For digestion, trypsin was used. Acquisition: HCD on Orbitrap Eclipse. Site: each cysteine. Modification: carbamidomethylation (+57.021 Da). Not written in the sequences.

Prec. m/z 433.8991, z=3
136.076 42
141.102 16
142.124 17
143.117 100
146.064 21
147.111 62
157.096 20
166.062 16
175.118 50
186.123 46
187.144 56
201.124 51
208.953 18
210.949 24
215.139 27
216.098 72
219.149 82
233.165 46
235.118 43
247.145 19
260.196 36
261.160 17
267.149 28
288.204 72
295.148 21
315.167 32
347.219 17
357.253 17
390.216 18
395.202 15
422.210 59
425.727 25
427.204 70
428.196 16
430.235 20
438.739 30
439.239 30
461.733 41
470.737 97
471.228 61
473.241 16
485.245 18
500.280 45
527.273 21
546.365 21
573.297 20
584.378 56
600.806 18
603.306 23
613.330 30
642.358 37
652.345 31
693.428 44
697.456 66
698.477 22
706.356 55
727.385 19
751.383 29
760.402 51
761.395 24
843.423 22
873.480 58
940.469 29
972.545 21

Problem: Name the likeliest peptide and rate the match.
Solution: VFIPHGVIM(ox)DR - 99%

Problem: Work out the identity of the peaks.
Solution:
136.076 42 unknown
141.102 16 unknown
142.124 17 unknown
143.117 100 unknown
146.064 21 unknown
147.111 62 unknown
157.096 20 unknown
166.062 16 unknown
175.118 50 y1
186.123 46 unknown
187.144 56 unknown
201.124 51 unknown
208.953 18 unknown
210.949 24 unknown
215.139 27 unknown
216.098 72 unknown
219.149 82 a2
233.165 46 unknown
235.118 43 unknown
247.145 19 b2
260.196 36 unknown
261.160 17 unknown
267.149 28 unknown
288.204 72 unknown
295.148 21 unknown
315.167 32 unknown
347.219 17 unknown
357.253 17 unknown
390.216 18 unknown
395.202 15 unknown
422.210 59 y7(2+)
425.727 25 unknown
427.204 70 unknown
428.196 16 unknown
430.235 20 unknown
438.739 30 y8-CH4SO(2+)
439.239 30 y8-CH4SO(2+) isotope
461.733 41 y8-H2O(2+)
470.737 97 y8(2+)
471.228 61 unknown
473.241 16 unknown
485.245 18 unknown
500.280 45 unknown
527.273 21 y9(2+)
546.365 21 unknown
573.297 20 unknown
584.378 56 unknown
600.806 18 y10(2+)
603.306 23 unknown
613.330 30 unknown
642.358 37 y6-CH4SO
652.345 31 unknown
693.428 44 unknown
697.456 66 unknown
698.477 22 unknown
706.356 55 y6
727.385 19 unknown
751.383 29 unknown
760.402 51 unknown
761.395 24 unknown
843.423 22 y7
873.480 58 unknown
940.469 29 y8
972.545 21 unknown

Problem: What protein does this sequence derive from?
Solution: Hypoxanthine-guanine phosphoribosyltransferase (HPRT1, P00494), residues 35 to 45.

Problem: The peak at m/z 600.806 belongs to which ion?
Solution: Peak at m/z 600.806, assigned y10(2+): the last 10 residues (FIPHGVIMDR), charge 2+.

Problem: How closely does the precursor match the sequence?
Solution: Compared with the calculated m/z (433.9008), the error amounts to -3.9 ppm.

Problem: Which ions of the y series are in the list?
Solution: y1, y6, y7, y8, y9 and y10.